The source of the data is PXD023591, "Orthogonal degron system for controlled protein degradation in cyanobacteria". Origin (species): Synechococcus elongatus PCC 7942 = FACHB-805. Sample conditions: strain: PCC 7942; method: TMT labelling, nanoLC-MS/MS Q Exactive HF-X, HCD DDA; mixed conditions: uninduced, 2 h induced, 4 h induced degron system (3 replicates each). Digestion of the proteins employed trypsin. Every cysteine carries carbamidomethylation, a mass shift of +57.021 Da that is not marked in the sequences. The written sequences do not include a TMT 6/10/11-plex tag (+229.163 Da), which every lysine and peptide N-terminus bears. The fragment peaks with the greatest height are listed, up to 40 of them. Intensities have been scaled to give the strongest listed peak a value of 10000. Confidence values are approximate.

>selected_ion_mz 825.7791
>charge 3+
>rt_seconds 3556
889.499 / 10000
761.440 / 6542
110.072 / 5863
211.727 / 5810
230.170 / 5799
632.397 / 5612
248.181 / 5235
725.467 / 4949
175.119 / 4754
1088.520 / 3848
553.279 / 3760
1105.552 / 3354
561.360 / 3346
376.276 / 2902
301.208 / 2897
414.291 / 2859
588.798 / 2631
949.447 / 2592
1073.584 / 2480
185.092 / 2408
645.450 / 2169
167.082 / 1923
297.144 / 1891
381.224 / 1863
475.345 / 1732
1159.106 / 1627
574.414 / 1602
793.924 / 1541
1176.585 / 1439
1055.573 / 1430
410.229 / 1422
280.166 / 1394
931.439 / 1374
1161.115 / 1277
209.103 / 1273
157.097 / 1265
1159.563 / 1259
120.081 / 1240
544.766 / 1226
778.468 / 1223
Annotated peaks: 175.119 y1 +R; 1105.552 y10; 553.279 y10++; 1176.585 y11 +A; 588.798 y11++; 793.924 y15++; 301.208 b1 +A; 414.291 b2 +L; 561.360 b3 +F; 632.397 b4 +A; 761.440 b5 +E; 889.499 b6 +Q; 1073.584 b8 +PS; 1088.520 y10-NH3; 544.766 y10-NH3++; 1159.563 y11-NH3; 1055.573 b8-H2O; 157.097 PS-CO internal; 167.082 PS-H2O internal; 185.092 PS internal; 120.081 Imm-F; 230.170 tag ion
Best candidate: ALFAEQPSLIAPGGNAYTNRR, very high
Modified residues: only the fixed ones | Formula: C107[13C]4H176N31[15N]O32 | Calculated monoisotopic mass: 2474.3233 Da | Mass error: -3.2 ppm | Explained intensity: 61% | Cleavages seen: 10 of 20 | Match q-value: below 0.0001 | From protein: C-phycocyanin beta subunit (cpcB1, P06539) | Position in protein: 59-79 | Taxon: Synechococcus elongatus | Neutral mass: 2474.315 Da | Stretches of unproven order: P7-S8, P12-R20